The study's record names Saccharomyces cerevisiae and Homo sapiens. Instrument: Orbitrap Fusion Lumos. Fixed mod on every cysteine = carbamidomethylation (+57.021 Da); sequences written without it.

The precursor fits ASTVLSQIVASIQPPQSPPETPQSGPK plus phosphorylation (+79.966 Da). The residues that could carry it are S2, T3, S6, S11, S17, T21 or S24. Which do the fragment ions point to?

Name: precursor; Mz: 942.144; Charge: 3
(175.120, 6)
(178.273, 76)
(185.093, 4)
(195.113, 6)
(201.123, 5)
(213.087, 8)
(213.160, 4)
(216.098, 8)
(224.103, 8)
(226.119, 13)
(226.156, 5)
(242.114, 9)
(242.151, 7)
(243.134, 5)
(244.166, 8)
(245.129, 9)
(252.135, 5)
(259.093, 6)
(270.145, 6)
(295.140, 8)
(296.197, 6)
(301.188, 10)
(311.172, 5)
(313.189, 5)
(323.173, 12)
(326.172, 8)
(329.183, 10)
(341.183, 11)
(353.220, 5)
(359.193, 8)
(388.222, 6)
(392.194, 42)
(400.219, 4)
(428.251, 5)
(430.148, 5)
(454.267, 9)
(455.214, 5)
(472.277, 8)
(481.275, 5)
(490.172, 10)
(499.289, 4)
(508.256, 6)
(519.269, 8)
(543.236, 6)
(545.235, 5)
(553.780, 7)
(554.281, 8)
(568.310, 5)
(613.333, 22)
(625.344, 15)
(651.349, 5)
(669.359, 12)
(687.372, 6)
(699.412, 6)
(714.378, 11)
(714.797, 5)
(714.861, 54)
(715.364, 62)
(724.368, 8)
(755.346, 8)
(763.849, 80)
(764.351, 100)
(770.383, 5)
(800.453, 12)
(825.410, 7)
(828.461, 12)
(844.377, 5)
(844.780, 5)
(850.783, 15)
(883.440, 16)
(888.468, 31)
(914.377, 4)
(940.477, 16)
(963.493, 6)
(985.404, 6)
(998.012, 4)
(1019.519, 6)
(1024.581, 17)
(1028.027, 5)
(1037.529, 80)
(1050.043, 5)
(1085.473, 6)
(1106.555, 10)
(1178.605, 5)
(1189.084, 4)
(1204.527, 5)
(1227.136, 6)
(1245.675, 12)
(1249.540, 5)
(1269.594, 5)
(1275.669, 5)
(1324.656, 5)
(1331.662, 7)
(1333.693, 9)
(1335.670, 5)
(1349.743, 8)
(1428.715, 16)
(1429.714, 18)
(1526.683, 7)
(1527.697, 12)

The position is S17, as in ASTVLSQIVASIQPPQS(+79.97)PPETPQSGPK. The ions y7 at 714.378, y9 at 940.477 and y10 at 1037.529 fit S17 and not T21. Supporting ion data: y14²⁺ at 763.849, y11 at 1204.527 and y14 at 1526.683. Fit: S17, not S11. Putting the modification on S17 matches y6 at 613.333, y9 at 940.477 and y10 at 1037.529; putting it on S24 does not.

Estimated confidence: 99%
Fragment annotation: 226.156 (y2-H2O); 242.114 (b3-H2O); 244.166 (y2); 301.188 (y3); 311.172 (internal LSQ-H2O); 323.173 (internal QPP); 329.183 (internal LSQ); 341.183 (b4-H2O); 359.193 (b4); 388.222 (y4); 400.219 (internal ASIQ); 428.251 (internal VLSQ); 454.267 (b5-H2O); 472.277 (b5); 490.172 (internal PPQS(+79.97)); 519.269 (y10²⁺); 553.780 (y11-H3PO4²⁺); 554.281 (y11-H3PO4²⁺ M+1); 613.333 (y6); 669.359 (b7-H2O); 687.372 (b7); 714.378 (y7); 714.861 (y14-H3PO4²⁺); 715.364 (y14-H3PO4²⁺ M+1); 763.849 (y14²⁺); 764.351 (y14²⁺ M+1); 800.453 (b8); 825.410 (y8-H2O); 940.477 (y9); 1019.519 (y10-H2O); 1037.529 (y10); 1106.555 (y11-H3PO4); 1204.527 (y11); 1331.662 (y13-H3PO4); 1428.715 (y14-H3PO4); 1429.714 (y14-H3PO4 M+1); 1526.683 (y14); 1527.697 (y14 M+1)